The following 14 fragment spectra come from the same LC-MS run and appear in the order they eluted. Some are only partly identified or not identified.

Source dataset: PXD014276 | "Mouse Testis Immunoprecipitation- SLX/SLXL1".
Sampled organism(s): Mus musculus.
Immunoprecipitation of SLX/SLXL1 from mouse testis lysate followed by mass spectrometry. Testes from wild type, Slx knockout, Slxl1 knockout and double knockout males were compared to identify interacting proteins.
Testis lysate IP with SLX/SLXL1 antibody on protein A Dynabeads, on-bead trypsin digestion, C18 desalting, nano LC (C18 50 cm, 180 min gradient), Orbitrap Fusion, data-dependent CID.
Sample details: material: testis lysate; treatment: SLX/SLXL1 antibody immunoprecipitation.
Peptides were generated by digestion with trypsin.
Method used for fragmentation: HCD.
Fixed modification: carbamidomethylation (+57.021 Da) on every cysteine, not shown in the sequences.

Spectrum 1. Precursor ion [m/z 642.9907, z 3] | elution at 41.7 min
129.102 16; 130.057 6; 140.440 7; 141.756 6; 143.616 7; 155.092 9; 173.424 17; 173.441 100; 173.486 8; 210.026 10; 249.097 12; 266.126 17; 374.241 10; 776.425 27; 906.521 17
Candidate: HQPTSNQNNPANHLNLK
Confidence: 60%
Fragment assignments:
m/z 129.102: y1-H2O
m/z 249.097: b2-NH3
m/z 266.126: b2
m/z 374.241: y3
m/z 906.521: y8

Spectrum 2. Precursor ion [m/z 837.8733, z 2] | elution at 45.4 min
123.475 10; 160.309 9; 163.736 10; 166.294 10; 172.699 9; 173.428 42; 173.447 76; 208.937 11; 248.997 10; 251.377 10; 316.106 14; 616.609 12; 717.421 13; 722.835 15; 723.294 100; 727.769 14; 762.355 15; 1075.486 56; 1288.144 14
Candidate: ETPGSQPSEPCSGVSR
Confidence: 60%
Fragment assignments:
m/z 722.835: y14 2+
m/z 762.355: y7
m/z 1075.486: y10

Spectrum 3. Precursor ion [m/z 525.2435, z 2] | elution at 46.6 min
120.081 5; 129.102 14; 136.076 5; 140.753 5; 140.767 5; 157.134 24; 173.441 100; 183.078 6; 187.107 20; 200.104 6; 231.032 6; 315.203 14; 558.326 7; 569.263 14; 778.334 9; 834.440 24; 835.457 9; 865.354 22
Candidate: ALSGDCMPAK
Confidence: 85%
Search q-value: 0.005
Fragment assignments:
m/z 129.102: y1-H2O
m/z 157.134: a2
m/z 315.203: y3
m/z 778.334: y7
m/z 865.354: y8

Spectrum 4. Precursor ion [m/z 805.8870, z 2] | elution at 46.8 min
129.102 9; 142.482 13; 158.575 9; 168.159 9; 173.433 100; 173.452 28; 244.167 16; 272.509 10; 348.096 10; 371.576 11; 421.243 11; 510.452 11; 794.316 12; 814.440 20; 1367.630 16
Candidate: SQEDISHPESTGVPK
Confidence: 60%
Fragment assignments:
m/z 129.102: y1-H2O
m/z 244.167: y2
m/z 814.440: y8
m/z 1367.630: b13

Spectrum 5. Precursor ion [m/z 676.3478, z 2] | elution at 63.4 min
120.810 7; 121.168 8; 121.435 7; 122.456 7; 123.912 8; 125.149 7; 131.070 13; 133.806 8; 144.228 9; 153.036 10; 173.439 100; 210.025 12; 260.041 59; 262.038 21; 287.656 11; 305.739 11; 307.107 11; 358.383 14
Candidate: unknown

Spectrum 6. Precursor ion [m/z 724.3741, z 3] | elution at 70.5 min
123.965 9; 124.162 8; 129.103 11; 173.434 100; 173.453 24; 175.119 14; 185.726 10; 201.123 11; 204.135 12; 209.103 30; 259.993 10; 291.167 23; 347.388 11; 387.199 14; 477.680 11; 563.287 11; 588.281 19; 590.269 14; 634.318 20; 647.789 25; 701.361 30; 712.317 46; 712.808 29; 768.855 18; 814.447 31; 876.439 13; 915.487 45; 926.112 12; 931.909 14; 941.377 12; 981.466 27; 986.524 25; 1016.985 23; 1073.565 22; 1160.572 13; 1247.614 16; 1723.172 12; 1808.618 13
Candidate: unidentified
Seems to contain ions of: LSSSSATLLNSPDR, 2+, precursor 724.37. Ions: y1 175.119, b2 201.123, y3 387.199, y6 701.361, y7 814.447, y8 915.487, y9 986.524, y10 1073.565

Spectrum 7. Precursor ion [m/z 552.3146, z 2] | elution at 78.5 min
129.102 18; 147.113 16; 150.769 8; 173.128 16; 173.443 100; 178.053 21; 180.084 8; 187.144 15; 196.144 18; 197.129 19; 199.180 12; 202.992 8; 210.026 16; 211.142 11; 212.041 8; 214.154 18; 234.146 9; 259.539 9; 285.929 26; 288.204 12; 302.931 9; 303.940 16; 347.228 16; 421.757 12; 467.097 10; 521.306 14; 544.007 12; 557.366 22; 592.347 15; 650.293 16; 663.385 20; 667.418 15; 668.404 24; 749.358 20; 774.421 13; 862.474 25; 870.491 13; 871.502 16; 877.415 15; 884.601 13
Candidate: QIAQAAFNLK
Confidence: 90%
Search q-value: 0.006
Fragment assignments:
m/z 129.102: y1-H2O
m/z 147.113: y1
m/z 214.154: a2
m/z 521.306: y4
m/z 592.347: y5
m/z 663.385: y6
m/z 774.421: y7-NH3
m/z 862.474: y8

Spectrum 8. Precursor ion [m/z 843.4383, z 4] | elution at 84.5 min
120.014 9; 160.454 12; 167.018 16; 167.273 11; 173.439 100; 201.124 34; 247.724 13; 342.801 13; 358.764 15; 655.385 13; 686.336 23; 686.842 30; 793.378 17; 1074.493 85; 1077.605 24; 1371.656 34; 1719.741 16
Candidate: unknown

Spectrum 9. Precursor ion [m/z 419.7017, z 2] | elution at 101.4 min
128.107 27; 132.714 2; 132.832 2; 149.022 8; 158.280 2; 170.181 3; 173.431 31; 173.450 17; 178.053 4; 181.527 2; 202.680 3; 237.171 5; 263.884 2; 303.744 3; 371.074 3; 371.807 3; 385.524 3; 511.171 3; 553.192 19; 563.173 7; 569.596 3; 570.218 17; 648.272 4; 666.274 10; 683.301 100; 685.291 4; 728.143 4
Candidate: unassigned

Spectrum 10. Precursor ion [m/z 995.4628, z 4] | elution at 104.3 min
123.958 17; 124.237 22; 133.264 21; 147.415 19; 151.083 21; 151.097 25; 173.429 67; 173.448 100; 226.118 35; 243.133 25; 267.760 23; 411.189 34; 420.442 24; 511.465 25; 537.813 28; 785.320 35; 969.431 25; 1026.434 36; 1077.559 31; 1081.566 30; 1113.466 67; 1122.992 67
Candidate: ELADIDVEAQKEPAPQPTSTDVAESMISGPSPHCEDK
Confidence: 60%
Fragment assignments:
m/z 243.133: b2
m/z 411.189: b4-H2O
m/z 785.320: y6
m/z 1026.434: y9
m/z 1113.466: y10
m/z 1122.992: y21 2+

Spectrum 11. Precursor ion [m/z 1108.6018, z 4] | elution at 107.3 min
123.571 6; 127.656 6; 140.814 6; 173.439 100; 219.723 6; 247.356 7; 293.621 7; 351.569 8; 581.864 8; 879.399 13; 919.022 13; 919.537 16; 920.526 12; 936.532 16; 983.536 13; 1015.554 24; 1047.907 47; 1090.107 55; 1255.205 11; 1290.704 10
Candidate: unknown

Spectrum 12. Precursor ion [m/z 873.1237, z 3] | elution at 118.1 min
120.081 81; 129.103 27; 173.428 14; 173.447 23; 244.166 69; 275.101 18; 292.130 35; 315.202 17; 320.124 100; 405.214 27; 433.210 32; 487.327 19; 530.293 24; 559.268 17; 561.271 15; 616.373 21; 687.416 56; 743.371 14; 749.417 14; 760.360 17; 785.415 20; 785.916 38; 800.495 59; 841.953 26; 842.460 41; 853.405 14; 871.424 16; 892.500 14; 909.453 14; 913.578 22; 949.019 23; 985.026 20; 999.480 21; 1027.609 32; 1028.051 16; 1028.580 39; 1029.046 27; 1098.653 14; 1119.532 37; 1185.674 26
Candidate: GASGIPTSYSAYYNISVAKAELLNK
Confidence: 60%
Fragment assignments:
m/z 129.103: y1-H2O
m/z 244.166: y4 2+
m/z 487.327: y4
m/z 616.373: y5
m/z 687.416: y6
m/z 892.500: y16 2+

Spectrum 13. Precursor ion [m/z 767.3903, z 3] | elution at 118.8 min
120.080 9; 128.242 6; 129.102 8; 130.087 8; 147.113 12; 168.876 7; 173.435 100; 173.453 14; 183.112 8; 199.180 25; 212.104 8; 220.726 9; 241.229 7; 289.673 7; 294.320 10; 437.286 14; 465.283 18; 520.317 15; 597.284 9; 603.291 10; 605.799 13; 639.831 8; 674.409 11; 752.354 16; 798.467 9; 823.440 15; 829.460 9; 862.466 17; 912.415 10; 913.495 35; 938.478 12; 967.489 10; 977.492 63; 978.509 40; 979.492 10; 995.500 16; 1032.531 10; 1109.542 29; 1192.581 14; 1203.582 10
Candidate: unidentified

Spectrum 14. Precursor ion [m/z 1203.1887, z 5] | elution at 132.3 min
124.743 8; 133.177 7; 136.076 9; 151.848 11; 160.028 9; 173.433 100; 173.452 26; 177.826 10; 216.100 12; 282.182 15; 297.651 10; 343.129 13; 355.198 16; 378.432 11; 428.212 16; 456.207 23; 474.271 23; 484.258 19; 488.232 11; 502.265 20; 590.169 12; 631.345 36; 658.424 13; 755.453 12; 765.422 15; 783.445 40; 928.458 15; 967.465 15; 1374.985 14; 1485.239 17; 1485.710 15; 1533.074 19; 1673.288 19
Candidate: none found